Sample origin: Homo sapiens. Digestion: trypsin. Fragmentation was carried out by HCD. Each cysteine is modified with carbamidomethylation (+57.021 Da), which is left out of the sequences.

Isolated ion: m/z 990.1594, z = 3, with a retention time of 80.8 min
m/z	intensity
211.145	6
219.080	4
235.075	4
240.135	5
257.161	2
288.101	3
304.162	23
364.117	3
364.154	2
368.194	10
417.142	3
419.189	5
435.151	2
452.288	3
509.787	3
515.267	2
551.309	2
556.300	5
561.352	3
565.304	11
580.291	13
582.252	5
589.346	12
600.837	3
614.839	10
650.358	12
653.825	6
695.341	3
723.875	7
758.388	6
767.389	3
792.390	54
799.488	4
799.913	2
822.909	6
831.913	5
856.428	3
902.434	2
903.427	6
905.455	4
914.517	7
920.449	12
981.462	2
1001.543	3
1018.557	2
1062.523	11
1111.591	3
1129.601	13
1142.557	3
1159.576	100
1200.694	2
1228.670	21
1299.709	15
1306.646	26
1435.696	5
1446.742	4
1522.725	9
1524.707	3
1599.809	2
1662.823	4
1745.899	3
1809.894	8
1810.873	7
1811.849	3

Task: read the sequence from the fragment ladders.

The neutral mass of the precursor (m/z 990.1594, 3+) is 2967.456 Da.

y ions: C-terminus first, starting mass water plus a proton (19.018):
y2 304.162: +285.144 = a gap that may be E + R, or V + W (this step gives no order)
y3 419.189: +115.027 = D
y4 582.252: +163.063 = Y
y5 695.341: +113.089 = L/I
y6 792.390: +97.049 = P
y7 920.449: +128.059 = Q
y9 1062.523: +142.074 = a gap consistent with A + A
y10 1159.576: +97.053 = P
y11 1306.646: +147.070 = F
y12 1435.696: +129.050 = E
y13 1522.725: +87.029 = S
From the last y ion to the whole peptide (MH+): 1445.74 = an open gap

The b series is read from the N-terminus and starts from a proton (1.007):
b2 211.145: +210.138 = a gap that may be L/I + P (this step gives no order)
b4 452.288: +241.143 = a gap that may be L/I + Q (this step gives no order)
b5 589.346: +137.058 = H
b7 799.488: +210.142 = a gap that may be L/I + P (this step gives no order)
b8 914.517: +115.029 = D
b9 1001.543: +87.026 = S
b10 1129.601: +128.058 = Q
b11 1228.670: +99.069 = V
b12 1299.709: +71.039 = A
b13 1446.742: +147.033 = M(+15.99)
b15 1662.823: +216.081 = a gap that may be D + T, or E + S (this step gives no order)
b16 1809.894: +147.071 = F

Sequence with mass gaps: [210.138 Da][241.143 Da]H[210.142 Da]DSQVAM(ox)SEFP[142.074 Da]QPLYD[285.144 Da]. L stands for leucine or isoleucine, which have the same mass.

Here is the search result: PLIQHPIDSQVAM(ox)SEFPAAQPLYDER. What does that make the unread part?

PL accounts for the 210.138 gap (calc. 210.137).
IQ accounts for the 241.143 gap (calc. 241.143).
PI accounts for the 210.142 gap (calc. 210.137).
AA accounts for the 142.074 gap (calc. 142.074).
ER accounts for the 285.144 gap (calc. 285.144).
The whole peptide comes to 2967.444 Da, against 2967.456 measured.

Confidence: confident
Interpreted peaks:
304.162	y2+
419.189	y3+
582.252	y4+
695.341	y5+
792.390	y6+
920.449	y7+
1062.523	y9+
1159.576	y10+
580.291	y10++
1306.646	y11+
653.825	y11++
1435.696	y12+
1522.725	y13+
211.145	b2+
452.288	b4+
589.346	b5+
799.488	b7+
914.517	b8+
1001.543	b9+
1129.601	b10+
565.304	b10++
1228.670	b11+
614.839	b11++
1299.709	b12+
650.358	b12++
1446.742	b13+
723.875	b13++
767.389	b14++
1662.823	b15+
831.913	b15++
1809.894	b16+
905.455	b16++
902.434	y7-H2O+
903.427	y7-NH3+
1142.557	y10-NH3+
1111.591	b10-H2O+
556.300	b10-H2O++
758.388	b14-H2O++
822.909	b15-H2O++
1745.899	b16-CH4SO+
561.352	a5+
219.080	internal AM(ox)
235.075	internal M(ox)S
240.135	internal PAA
364.117	internal M(ox)SE
368.194	internal PAAQ